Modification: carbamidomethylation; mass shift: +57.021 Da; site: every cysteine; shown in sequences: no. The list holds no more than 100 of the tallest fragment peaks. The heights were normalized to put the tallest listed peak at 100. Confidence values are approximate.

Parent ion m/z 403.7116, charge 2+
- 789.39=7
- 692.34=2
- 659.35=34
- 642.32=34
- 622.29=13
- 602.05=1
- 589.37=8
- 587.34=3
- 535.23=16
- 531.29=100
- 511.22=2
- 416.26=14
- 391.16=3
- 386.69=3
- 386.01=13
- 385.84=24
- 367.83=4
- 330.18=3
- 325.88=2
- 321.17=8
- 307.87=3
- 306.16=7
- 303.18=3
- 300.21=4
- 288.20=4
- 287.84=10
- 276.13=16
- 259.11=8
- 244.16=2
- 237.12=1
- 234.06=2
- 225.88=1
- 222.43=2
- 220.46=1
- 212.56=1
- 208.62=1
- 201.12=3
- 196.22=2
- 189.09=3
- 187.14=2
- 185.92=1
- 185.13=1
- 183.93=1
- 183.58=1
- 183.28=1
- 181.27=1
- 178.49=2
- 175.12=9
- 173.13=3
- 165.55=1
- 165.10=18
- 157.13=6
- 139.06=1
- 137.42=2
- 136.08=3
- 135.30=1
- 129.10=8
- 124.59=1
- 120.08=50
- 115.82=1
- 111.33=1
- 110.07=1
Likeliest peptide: FQDGAIR 0.98
Mass error: +0.5 ppm
Bonds covered: 5 of 6
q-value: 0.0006
Species: Mus musculus
Residues whose order the peaks leave open: G4-A5
Ion assignments:
mz,ion
120.08,F immonium
157.13,AI-CO internal
175.12,y1
185.13,AI internal
259.11,b2-NH3
276.13,b2
288.20,y2
321.17,y6-H2O++
330.18,y6++
391.16,b3
416.26,y4
531.29,y5
642.32,y6-NH3
659.35,y6

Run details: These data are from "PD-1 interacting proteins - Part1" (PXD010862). In terms of species, the sample is from Mus musculus. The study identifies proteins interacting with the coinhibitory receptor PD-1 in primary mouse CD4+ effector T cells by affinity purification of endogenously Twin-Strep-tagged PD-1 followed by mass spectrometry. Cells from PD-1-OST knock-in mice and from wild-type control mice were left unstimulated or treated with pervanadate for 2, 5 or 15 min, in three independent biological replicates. Recorded for this sample: material: CD4+ effector T cells; extract: Strep-Tactin affinity purification of PD-1 complexes. For digestion, trypsin was used. Measured on Orbitrap Fusion Lumos. Fragment m/z values are singly charged equivalents where a charge could be assigned, and as recorded otherwise.